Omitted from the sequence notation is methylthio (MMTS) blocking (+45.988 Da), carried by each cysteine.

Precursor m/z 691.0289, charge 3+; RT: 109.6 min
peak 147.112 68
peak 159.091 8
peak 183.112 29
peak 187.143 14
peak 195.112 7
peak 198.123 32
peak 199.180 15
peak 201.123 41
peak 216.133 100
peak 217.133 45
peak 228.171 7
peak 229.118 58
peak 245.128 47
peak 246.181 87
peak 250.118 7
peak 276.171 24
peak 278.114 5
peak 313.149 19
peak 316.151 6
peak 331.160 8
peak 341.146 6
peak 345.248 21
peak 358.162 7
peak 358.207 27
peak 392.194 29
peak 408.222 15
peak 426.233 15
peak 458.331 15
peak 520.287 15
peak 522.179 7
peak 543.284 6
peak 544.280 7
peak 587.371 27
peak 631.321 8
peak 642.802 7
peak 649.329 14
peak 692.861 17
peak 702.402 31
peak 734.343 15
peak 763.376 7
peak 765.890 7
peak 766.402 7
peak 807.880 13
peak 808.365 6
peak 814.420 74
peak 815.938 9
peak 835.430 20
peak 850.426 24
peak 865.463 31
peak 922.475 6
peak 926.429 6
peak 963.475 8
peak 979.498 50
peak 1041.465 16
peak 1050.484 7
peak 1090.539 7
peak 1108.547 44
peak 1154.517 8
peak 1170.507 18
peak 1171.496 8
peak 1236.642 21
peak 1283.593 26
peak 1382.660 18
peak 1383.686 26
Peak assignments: {"y1 +K": 147.11, "y2 +V": 246.18, "y3 +V": 345.25, "y4 +L": 458.33, "y5 +E": 587.37, "y6 +D": 702.40, "y7 +Y": 865.46, "y8 +N": 979.50, "y9 +E": 1108.55, "y10 +K": 1236.64, "y12++ +FF": 765.89, "y13++ +P": 814.42, "b2 +LD": 229.12, "b3 +S": 316.15, "b7": 835.43, "y2-H2O": 228.17, "y9-H2O": 1090.54, "b4-H2O": 426.23, "b12-NH3++": 734.34, "a2": 201.12, "SK-H2O internal": 198.12, "SK internal": 216.13, "PF-CO internal": 217.13, "PF internal": 245.13, "NY-CO internal": 250.12, "FK internal": 276.17, "NY internal": 278.11, "DSK-H2O internal": 313.15, "DSK internal": 331.16, "DEL internal": 358.16, "PFF internal": 392.19, "KPFF internal": 520.29, "ENYD internal": 522.18, "PFFKE internal": 649.33, "PFFKEN internal": 763.38}
Putative peptide: LDSKPFFKENYDELVVK, confident, 99%
PTMs: none | Molecular formula: C97H147N21O29 | Calculated monoisotopic mass: 2070.0674 Da | Mass error: -1.2 ppm | Intensity explained: 73% | Backbone bonds with an ion: 14 of 16 | From protein: Vacuolar transporter chaperone complex subunit 4 (VTC4, P47075) | Residues: 150-166 | Taxon: Saccharomyces cerevisiae | Precursor neutral mass: 2070.065 Da | Residues whose order the peaks leave open: L1-D2

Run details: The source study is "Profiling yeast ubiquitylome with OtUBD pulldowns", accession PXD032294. Derived from Saccharomyces cerevisiae. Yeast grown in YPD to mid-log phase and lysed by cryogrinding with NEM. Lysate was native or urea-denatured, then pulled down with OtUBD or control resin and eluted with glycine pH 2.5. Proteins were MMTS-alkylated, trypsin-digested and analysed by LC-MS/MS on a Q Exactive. Sample conditions: material: whole cell lysate, affinity pulldown eluate; medium: YPD; time: mid-exponential phase. Proteolysis: trypsin. Tandem mass spectra were obtained on Q Exactive.